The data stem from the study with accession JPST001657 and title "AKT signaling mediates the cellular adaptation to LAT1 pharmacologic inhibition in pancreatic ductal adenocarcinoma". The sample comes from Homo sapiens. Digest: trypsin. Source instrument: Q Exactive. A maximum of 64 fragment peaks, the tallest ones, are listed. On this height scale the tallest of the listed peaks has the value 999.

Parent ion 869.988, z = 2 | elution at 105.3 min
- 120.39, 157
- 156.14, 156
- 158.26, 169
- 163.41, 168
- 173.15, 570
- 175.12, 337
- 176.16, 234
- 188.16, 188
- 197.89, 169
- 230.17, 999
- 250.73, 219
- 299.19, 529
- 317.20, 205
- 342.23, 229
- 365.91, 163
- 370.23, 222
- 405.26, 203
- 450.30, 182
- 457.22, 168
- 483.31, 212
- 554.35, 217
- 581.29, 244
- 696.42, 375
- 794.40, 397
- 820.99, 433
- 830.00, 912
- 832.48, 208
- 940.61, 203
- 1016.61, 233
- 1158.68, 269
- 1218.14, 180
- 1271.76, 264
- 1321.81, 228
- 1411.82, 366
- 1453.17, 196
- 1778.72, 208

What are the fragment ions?
175.12 = y1+; 230.17 = cleaved tag; 370.23 = b2-H3PO4+; 483.31 = b3-H3PO4+; 554.35 = b4-H3PO4+; 581.29 = b3+; 696.42 = b6-H3PO4+; 794.40 = b6+; 820.99 = precursor-H3PO4++; 832.48 = y8+; 1016.61 = y10+; 1158.68 = y12+; 1271.76 = y13+

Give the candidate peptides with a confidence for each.
- [+229.1629]-S[+79.9663]ALAAAILATTLTGR (confident, 99%)

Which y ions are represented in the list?
y1, y8, y10, y12 and y13.

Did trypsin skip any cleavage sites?
None.

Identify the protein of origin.
Centrosomal protein of 89 kDa (CEP89, Q96ST8), residues 50 to 64.